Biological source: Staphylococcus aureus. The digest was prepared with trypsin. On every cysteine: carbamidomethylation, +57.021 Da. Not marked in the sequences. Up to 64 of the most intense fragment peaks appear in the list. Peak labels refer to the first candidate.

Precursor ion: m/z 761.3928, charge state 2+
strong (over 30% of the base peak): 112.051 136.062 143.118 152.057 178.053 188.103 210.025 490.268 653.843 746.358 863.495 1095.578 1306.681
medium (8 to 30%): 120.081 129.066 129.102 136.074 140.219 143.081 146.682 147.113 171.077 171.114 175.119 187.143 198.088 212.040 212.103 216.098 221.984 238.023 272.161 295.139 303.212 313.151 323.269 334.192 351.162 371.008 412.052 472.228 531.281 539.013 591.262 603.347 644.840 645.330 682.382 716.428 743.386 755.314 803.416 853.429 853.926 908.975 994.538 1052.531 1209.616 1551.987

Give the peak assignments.
147.113 y1, 490.268 y5, 603.347 y6, 716.428 y7, 863.495 y8, 994.538 y9, 1095.578 y10, 1209.616 y11, 1306.681 y12, 653.843 y12(2+), 216.098 b2, 313.151 b3, 129.102 y1-18, 644.840 y12-18(2+), 645.330 y12-17(2+), 198.088 b2-18, 295.139 b3-18, 188.103 a2, 591.262 internal PNTMF, 120.081 imm(F)

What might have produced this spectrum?
NTPNTMFLIGSAQK - firm, 99%

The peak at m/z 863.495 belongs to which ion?
The ion at m/z 863.495 is y8, corresponding to the last 8 residues (FLIGSAQK), charge 1+.